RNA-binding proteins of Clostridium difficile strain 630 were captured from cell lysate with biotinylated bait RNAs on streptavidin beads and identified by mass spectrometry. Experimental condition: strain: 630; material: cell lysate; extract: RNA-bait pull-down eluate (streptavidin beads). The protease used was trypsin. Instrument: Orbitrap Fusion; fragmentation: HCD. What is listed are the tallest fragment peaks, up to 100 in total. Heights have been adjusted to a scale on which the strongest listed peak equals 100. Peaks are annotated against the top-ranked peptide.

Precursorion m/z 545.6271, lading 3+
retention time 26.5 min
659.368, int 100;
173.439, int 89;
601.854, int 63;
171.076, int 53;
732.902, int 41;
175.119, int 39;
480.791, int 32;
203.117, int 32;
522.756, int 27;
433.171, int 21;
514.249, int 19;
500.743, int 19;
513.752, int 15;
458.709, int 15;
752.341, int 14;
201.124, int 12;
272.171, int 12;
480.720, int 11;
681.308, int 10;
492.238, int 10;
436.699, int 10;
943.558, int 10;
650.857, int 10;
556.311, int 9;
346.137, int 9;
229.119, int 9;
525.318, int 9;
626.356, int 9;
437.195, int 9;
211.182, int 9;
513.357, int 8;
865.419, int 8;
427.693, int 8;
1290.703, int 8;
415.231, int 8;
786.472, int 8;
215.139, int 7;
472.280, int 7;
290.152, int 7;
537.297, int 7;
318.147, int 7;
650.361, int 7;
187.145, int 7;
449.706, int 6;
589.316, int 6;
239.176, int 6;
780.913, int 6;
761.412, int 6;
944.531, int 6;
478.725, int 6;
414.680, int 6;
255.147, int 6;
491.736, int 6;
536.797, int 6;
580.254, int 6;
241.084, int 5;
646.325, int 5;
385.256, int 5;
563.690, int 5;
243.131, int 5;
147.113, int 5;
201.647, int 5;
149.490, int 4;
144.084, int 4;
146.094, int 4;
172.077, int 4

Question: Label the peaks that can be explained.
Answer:
  175.119 y1 +R
  513.357 y4 +PLK
  480.791 y8++
  601.854 y10++ +LE
  659.368 y11++ +D
  732.902 y12++ +F
  761.412 y13++ +G
  171.076 b2 +(+26.02)-SG
  318.147 b3 +F
  433.171 b4 +D
  472.280 y8-NH3++
  536.797 y9-NH3++
  650.361 y11-H2O++
  650.857 y11-NH3++
  290.152 a3
  201.124 int. DL-CO
  229.119 int. DL
  537.297 y9-NH3++ 13C

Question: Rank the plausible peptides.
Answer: (+26.02)-SGFDLEYGARPLKR
Probability correct: 85%
Also possible: n/a

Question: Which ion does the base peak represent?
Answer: The m/z 659.368 peak is y11++, meaning the last 11 residues (DLEYGARPLKR), charge 2+.

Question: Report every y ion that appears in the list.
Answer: y1, y4, y8, y10, y11, y12 and y13.

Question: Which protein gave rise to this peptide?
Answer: Class III stress response-related ATPase, AAA+ superfamily (clpC, Q18CA9), residues 763 to 776.

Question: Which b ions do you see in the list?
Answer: b2, b3 and b4.